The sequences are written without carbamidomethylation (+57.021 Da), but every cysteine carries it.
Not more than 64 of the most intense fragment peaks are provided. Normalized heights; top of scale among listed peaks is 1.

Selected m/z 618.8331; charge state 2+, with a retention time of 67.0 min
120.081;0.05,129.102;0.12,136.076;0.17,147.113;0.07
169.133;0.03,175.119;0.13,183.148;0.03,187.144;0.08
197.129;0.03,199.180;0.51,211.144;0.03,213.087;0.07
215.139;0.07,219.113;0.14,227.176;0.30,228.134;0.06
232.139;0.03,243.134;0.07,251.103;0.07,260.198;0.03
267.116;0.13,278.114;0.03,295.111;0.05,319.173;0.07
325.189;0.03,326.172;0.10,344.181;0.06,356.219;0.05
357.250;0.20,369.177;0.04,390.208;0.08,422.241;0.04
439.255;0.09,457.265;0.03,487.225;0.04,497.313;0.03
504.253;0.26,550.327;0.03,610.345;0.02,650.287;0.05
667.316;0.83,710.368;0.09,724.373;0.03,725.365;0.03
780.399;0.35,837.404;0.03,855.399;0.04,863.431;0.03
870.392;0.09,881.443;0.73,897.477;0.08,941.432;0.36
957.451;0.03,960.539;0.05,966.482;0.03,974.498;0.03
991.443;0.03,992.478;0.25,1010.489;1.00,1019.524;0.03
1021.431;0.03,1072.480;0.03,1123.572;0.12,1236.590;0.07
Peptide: LLETIYNASGR [high, 99%]
Modified residues: none | Chemical formula: C54H89N15O18 | Calculated mass: 1235.6510 Da | Precursor error: +0.5 ppm | Share of listed intensity explained: 71% | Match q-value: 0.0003 | Protein: Uncharacterized protein (g.37678, A0A1B6F2Y0) | Residues whose order the peaks leave open: none
Assignments: 1010.489 y9, 667.316 y6, 881.443 y8, 199.180 a2, 780.399 y7, 227.176 b2, 504.253 y5, 992.478 y9-H2O, 136.076 Y immonium, 175.119 y1, 1123.572 y10, 326.172 internal LET-H2O, 439.255 b4-H2O, 390.208 y4, 187.144 internal TI-CO, 215.139 internal TI, 243.134 internal LE, 319.173 y3, 344.181 internal LET, 650.287 y6-NH3, 356.219 b3, 487.225 y5-NH3, 278.114 internal YN, 457.265 b4, 232.139 y2, 197.129 internal TI-H2O, 863.431 y8-H2O

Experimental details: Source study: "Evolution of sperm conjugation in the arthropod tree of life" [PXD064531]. The sample: organism: Cuerna striata; material: spermatostyles (pooled from several males); extract: SDS-PAGE gel slice, in-gel tryptic digest; fraction: gel slice 3. Protein digestion was performed with trypsin. For these measurements the instrument was Orbitrap Fusion Lumos.